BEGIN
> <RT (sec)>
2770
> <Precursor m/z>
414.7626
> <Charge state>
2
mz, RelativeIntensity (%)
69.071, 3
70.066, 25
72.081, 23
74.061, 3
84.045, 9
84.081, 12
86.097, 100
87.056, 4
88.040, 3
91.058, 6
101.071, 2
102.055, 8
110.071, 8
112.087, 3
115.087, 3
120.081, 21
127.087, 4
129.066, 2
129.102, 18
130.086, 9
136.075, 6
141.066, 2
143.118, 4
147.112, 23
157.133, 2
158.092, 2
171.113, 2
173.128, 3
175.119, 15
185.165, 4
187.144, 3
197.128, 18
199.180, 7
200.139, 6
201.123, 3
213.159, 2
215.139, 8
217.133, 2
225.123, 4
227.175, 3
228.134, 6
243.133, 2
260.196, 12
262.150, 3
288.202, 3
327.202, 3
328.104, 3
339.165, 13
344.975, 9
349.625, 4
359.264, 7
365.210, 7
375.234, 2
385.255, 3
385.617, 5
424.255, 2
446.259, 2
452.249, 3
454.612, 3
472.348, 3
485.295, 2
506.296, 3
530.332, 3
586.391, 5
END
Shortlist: {"ELNLVIK": "99%"}
Formula: C38H69N9O11; Precursor mass error: -1.2 ppm; Bond coverage: 5 of 6; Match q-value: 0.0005; Precursor neutral mass: 827.511 Da
What each peak is:
- y1, 147.112
- y2, 260.196
- y3, 359.264
- y4, 472.348
- y5, 586.391
- b2, 243.133
- y1-H2O, 129.102
- y1-NH3, 130.086
- b2-H2O, 225.123
- b3-H2O, 339.165
- b4-H2O, 452.249
- a1, 102.055
- a2, 215.139
- internal-LV-CO, 185.165
- internal-LN-CO, 200.139
- internal-LV, 213.159
- internal-LN, 228.134
- internal-NLV, 327.202
- imm(V), 72.081
- imm(E-H2O), 84.045
- imm(K-NH3), 84.081
- imm(L/I), 86.097
- imm(N), 87.056

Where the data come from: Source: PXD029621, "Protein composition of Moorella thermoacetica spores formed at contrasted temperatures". Sample source (organism): Moorella thermoacetica ATCC 39073. Sample conditions: strain: ATCC 39073; material: spores; treatment: sporulation at 55 °C; medium: meat liver agar; extract: total spore protein extract. Cleavage enzyme: trypsin. Fragmentation was carried out by HCD, with Exactive Plus as the instrument.